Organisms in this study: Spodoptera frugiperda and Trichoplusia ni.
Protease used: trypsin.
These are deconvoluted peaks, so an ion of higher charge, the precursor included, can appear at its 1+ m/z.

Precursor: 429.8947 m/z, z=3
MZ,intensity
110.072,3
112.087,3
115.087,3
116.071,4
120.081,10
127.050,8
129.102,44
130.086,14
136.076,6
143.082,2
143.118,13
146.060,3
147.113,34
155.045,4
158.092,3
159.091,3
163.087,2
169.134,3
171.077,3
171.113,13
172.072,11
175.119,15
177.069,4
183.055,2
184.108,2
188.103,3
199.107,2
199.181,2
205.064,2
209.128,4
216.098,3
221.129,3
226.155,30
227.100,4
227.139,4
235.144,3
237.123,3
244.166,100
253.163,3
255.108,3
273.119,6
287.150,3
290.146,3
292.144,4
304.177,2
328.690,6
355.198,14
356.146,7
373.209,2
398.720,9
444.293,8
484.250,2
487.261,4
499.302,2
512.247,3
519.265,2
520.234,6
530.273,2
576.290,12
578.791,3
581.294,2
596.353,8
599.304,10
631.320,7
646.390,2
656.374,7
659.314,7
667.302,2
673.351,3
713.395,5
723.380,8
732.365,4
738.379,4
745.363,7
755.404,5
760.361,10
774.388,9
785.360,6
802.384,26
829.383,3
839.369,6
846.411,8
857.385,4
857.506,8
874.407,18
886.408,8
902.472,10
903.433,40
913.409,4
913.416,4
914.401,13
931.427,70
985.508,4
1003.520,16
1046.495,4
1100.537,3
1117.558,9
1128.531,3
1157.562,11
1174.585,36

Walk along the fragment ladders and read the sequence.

Precursor record: m/z 429.8947 | charge 3+ | neutral mass 1286.662 Da.

y ladder as read from the C-terminus, with water plus a proton (19.018) as the base:
y1 147.113: +128.095 = K
y2 244.166: +97.053 = P
y3 373.209: +129.043 = E
y5 599.304: +226.095 = possibly E + P
y6 755.404: +156.100 = R
y7 902.472: +147.068 = F
y8 1003.520: +101.048 = T
y9 1117.558: +114.038 = N
y10 1174.585: +57.027 = G
Delta mass, final y ion to intact peptide (MH+): 113.08 = L/I

That gives LGNTFR[gap 226.095]EPK; these steps do not settle the rest. Mass does not tell L from I, so L stands for either.

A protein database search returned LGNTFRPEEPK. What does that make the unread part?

226.095 Da is PE, whose residues add up to 226.095.
Peptide mass: 1286.662 Da (calculated).

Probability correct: 99%
Peak annotations:
ion	m/z
R-NH3 immonium	112.09
F immonium	120.08
y1-H2O	129.10
y1-NH3	130.09
a2	143.12
y1	147.11
b2	171.11
y2-H2O	226.16
y2-NH3	227.14
y2	244.17
int GNT-H2O	255.11
int GNT	273.12
y3-H2O	355.20
int PEE	356.15
y3	373.21
int RPEE	512.25
int NTFR	519.27
int FRPE	530.27
y10-H2O²⁺	578.79
y5-H2O	581.29
y5	599.30
y6-NH3	738.38
y6	755.40
y7	902.47
y8-H2O	985.51
y8	1003.52
y9-NH3	1100.54
y9	1117.56
y10-NH3	1157.56
y10	1174.59